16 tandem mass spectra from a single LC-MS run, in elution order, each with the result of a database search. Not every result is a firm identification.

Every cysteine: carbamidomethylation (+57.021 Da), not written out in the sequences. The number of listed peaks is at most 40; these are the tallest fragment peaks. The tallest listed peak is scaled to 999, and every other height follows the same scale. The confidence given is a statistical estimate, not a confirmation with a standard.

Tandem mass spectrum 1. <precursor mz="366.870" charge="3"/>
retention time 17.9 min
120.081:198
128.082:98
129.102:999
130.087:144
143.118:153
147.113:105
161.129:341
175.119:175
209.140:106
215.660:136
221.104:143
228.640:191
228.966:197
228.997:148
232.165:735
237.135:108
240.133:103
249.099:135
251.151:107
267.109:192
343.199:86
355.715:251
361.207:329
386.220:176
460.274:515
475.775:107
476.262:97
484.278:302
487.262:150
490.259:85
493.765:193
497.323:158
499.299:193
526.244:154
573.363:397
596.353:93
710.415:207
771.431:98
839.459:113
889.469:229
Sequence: MKEHLVE[+14.0157]AK
Match probability: 0.30
Lower-ranked matches: MKEHLVEAK[+14.0157] (prob. 0.25); another sequence or form (prob. 0.45)
Same sequence; the site is what is uncertain.
Peak assignments for the first candidate: y1 = 147.113, y3 = 361.207, y4 = 460.274, y5 = 573.363, y6 = 710.415, y6^2 = 355.715, y7 = 839.459, y8^2 = 484.278, b4 = 526.244, y1-H2O = 129.102, y1-NH3 = 130.087, y3-H2O = 343.199, y8-NH3^2 = 475.775

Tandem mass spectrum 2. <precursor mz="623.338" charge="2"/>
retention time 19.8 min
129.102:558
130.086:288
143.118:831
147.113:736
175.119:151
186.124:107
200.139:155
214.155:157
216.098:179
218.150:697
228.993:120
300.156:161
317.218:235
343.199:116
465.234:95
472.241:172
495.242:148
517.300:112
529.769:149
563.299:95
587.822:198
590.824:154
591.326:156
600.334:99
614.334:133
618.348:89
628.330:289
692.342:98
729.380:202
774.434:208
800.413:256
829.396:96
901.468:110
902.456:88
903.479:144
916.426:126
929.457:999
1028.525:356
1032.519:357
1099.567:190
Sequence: no peptide assigned

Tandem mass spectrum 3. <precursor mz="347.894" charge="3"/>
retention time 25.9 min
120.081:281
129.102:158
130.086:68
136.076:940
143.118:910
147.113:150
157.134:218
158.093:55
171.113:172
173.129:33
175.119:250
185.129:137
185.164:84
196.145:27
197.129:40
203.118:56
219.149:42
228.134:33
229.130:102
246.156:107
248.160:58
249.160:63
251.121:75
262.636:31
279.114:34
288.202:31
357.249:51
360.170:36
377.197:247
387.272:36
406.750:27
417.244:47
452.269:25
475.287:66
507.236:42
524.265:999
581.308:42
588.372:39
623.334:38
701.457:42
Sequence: IVQLIGEK[+14.0157]K
Match probability: 0.30
Lower-ranked matches: IVQLIGE[+14.0157]KK (prob. 0.10); another sequence or form (prob. 0.60)
Same sequence; the site is what is uncertain.
Peak assignments for the first candidate: y1 = 147.113, y4 = 475.287, y5 = 588.372, y6 = 701.457, y1-H2O = 129.102, y1-NH3 = 130.086, y7-NH3^2 = 406.750, a2 = 185.164

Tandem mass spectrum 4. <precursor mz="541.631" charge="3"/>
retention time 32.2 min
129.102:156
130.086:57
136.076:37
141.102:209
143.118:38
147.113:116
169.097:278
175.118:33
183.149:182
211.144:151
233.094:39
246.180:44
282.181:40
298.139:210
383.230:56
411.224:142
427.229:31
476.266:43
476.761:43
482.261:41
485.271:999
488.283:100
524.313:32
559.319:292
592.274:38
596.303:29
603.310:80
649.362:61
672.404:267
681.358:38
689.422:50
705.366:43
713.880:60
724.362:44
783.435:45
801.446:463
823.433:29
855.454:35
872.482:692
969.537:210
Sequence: YKGQDLEVDISKVK as its M+1 isotope
Match probability: 0.85
Lower-ranked matches: another sequence or form (prob. 0.15)
Peak assignments: y1 = 147.113, y2 = 246.180, y6 = 689.422, b5 = 592.274, b6 = 705.366, y1-H2O = 129.102, y1-NH3 = 130.086, imm Y = 136.076

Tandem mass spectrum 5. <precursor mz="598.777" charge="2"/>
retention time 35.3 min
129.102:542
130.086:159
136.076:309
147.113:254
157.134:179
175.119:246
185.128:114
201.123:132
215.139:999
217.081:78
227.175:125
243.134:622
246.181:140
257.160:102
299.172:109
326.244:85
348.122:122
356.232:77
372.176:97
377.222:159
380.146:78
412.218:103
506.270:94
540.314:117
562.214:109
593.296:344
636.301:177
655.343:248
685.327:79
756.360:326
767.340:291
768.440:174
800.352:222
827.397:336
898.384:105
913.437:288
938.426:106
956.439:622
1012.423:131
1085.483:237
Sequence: LANMMSE[+14.0157]MQK
Match probability: 0.85
Lower-ranked matches: another sequence or form (prob. 0.15)
Peak assignments: y1 = 147.113, y5 = 636.301, y6 = 767.340, y7 = 898.384, y8 = 1012.423, b2 = 185.128, b3 = 299.172, y1-H2O = 129.102, y1-NH3 = 130.086, y2-H2O = 257.160, a2 = 157.134

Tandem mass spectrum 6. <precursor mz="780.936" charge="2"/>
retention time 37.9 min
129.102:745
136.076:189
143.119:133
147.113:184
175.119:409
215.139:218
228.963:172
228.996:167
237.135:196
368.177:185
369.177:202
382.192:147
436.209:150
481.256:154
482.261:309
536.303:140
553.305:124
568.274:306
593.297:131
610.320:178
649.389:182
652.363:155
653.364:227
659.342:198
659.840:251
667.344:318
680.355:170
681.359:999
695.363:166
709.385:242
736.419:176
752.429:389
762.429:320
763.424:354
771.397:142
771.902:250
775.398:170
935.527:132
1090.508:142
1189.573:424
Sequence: VANELVSK[+14.0157]LPEGYK
Match probability: 0.35
Lower-ranked matches: another sequence or form (prob. 0.65)
Peak assignments: y1 = 147.113, y5 = 593.297, y8 = 935.527, y1-H2O = 129.102, b7-H2O = 695.363, a2 = 143.119, imm Y = 136.076

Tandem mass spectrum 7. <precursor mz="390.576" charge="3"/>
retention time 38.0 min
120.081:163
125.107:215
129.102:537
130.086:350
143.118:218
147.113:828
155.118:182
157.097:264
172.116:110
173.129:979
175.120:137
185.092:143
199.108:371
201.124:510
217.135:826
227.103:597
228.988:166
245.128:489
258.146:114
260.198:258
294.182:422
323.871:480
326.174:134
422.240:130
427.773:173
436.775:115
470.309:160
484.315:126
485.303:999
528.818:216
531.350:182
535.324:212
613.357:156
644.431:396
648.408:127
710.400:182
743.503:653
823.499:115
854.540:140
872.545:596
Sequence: LSPEVLK[+14.0157]ELK
Match probability: 0.65
Lower-ranked matches: LSPEVLKE[+14.0157]LK (prob. 0.20)
Same sequence; the site is what is uncertain.
Peak assignments for the first candidate: y1 = 147.113, y2 = 260.198, y4 = 531.350, y5 = 644.431, y6 = 743.503, y7 = 872.545, y7^2 = 436.775, y8^2 = 485.303, y8^3 = 323.871, y9^2 = 528.818, b2 = 201.124, y1-H2O = 129.102, y1-NH3 = 130.086, y7-H2O = 854.540, y7-H2O^2 = 427.773, a2 = 173.129, int SP-CO = 157.097, int SP = 185.092, int PE-CO = 199.108, int PE = 227.103, int PEV = 326.174, int EVLK[+14.0157] = 484.315

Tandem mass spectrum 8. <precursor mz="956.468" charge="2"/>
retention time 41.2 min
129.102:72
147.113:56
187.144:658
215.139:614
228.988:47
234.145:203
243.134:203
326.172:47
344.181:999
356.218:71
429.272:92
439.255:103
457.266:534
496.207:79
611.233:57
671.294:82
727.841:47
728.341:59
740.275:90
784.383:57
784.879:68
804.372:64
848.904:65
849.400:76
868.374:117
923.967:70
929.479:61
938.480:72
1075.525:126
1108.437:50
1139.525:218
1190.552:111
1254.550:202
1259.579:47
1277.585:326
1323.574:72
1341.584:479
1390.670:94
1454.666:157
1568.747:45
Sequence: TIELISN[+0.9840]GTIKEDM[+15.9949]DSK as its M+1 isotope
Match probability: 0.90
Peak assignments: y1 = 147.113, y2 = 234.145, y4 = 496.207, y5 = 611.233, y6 = 740.275, y7 = 868.374, y10 = 1139.525, y11 = 1254.550, y12 = 1341.584, y12^2 = 671.294, y13 = 1454.666, y13^2 = 727.841, y14^2 = 784.383, y15^2 = 848.904, b2 = 215.139, b3 = 344.181, b4 = 457.266, y1-H2O = 129.102, y7-CH4SO = 804.372, y10-CH4SO = 1075.525, y11-CH4SO = 1190.552, y12-CH4SO = 1277.585, y12-H2O = 1323.574, y13-CH4SO = 1390.670, b3-H2O = 326.172, b4-H2O = 439.255, a2 = 187.144, a4 = 429.272, prec-CH4SO^2 = 923.967, int IE = 243.134, int IEL = 356.218, y13^2+i = 728.341, y14^2+i = 784.879, y15^2+i = 849.400

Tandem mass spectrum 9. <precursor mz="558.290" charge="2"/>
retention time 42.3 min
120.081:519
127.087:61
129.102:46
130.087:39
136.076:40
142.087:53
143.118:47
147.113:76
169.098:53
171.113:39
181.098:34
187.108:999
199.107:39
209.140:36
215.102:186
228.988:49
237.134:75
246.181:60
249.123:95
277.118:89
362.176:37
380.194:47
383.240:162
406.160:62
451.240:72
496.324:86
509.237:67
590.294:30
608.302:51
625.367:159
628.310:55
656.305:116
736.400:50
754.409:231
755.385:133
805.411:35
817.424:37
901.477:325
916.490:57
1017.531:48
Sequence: unassigned

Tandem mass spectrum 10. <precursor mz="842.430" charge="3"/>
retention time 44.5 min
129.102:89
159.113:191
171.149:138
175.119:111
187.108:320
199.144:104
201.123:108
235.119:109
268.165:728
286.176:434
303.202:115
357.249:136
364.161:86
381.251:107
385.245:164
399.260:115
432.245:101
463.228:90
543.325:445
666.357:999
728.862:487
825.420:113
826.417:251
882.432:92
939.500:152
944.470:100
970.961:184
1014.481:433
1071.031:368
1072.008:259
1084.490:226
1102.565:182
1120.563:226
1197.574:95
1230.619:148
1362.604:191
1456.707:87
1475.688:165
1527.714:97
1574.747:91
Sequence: none found

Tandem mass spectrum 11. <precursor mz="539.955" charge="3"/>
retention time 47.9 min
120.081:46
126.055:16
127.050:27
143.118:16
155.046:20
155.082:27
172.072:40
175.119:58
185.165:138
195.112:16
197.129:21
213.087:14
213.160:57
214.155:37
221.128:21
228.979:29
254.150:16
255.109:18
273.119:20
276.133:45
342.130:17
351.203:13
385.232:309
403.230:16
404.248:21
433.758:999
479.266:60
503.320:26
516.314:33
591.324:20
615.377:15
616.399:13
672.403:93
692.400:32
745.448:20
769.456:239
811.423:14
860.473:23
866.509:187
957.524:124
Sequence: GNTFQIPDELVKDK[+14.0157]
Match probability: 0.35
Lower-ranked matches: GNTFQIPDELVK[+14.0157]DK (prob. 0.30); GNTFQIPDELVKD[+14.0157]K (prob. 0.20)
Same sequence; the site is what is uncertain.
Peak assignments for the first candidate: y3 = 404.248, y4 = 503.320, y5 = 616.399, y6 = 745.448, y7 = 860.473, y8 = 957.524, y8^2 = 479.266, b2 = 172.072, b3 = 273.119, y1-H2O = 143.118, y10-NH3^2 = 591.324, b2-NH3 = 155.046, b3-H2O = 255.109, imm F = 120.081

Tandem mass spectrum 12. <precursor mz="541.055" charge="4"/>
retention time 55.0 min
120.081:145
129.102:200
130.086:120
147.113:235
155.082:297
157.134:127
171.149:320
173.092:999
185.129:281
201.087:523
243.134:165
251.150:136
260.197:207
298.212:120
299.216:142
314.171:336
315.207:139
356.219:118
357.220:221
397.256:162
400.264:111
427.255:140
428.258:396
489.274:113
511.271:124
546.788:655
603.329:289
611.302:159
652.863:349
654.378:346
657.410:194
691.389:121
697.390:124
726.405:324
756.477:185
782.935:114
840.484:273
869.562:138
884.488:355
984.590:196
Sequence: none found

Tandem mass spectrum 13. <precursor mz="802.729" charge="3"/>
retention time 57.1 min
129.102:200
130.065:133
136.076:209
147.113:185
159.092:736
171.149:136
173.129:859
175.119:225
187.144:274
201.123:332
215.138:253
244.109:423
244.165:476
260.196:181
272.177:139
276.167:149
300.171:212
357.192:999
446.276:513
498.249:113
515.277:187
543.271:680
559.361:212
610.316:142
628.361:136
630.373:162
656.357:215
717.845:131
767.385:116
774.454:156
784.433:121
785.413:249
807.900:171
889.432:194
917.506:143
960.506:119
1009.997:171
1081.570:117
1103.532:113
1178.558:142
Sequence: SIADPTSEFSQDKLVEIGEDPK as its M+1 isotope
Match probability: 0.60
Lower-ranked matches: another sequence or form (prob. 0.40)
Peak assignments: y1 = 147.113, y2 = 244.165, y18^2 = 1009.997, b2 = 201.123, y1-H2O = 129.102, a2 = 173.129

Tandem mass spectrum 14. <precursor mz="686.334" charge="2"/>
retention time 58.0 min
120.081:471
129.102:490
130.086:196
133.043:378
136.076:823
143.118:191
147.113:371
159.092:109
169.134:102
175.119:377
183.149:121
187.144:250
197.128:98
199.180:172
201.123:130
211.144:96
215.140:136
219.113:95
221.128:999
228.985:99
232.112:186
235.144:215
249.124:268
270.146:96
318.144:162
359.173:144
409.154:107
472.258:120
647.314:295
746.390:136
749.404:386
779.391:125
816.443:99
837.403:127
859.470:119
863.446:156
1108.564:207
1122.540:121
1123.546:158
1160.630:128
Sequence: TFCVNPGGFIMK as its M+1 isotope
Match probability: 0.90
Peak assignments: y1 = 147.113, y7 = 749.404, y8 = 863.446, y10 = 1122.540, b2 = 249.124, b3 = 409.154, y1-H2O = 129.102, y1-NH3 = 130.086, a2 = 221.128, int PGGF = 359.173, int PGGFI = 472.258, imm F = 120.081, imm C(cam) = 133.043, y10+i = 1123.546

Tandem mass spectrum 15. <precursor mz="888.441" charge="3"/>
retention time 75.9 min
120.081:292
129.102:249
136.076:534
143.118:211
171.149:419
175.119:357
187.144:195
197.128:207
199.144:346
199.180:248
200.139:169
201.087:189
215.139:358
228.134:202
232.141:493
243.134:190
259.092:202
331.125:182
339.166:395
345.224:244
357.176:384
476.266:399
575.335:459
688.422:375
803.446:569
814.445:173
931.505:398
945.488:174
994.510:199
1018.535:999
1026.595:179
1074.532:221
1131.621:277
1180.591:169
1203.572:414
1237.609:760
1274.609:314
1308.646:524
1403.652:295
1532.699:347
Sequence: no confident match

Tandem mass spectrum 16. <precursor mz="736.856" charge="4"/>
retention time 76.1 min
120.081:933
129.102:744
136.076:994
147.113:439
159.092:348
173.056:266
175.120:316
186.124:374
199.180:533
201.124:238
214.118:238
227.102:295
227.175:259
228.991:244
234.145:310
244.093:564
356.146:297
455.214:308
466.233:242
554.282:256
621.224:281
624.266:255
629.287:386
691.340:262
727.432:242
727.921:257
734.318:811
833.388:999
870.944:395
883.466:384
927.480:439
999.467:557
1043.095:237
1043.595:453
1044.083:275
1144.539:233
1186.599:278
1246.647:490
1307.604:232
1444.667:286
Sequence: KMDMDIVIPEEVVHYSEWLYTMSK as its M+1 isotope
Match probability: 0.90
Peak assignments: y1 = 147.113, y2 = 234.145, y4 = 466.233, y5 = 629.287, y9 = 1144.539, y10 = 1307.604, y11 = 1444.667, y16^2 = 999.467, b6 = 734.318, b7 = 833.388, y1-H2O = 129.102, int PEE = 356.146, int PEEV = 455.214, int PEEVV = 554.282, int PEEVVH = 691.340, imm Y = 136.076, imm W = 159.092

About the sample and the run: Conditions of this sample: organism: Metallosphaera javensis; material: whole cells; treatment: none (host monoculture). Peptides were produced with trypsin as the protease. Measured on Orbitrap Exploris 480 (HCD).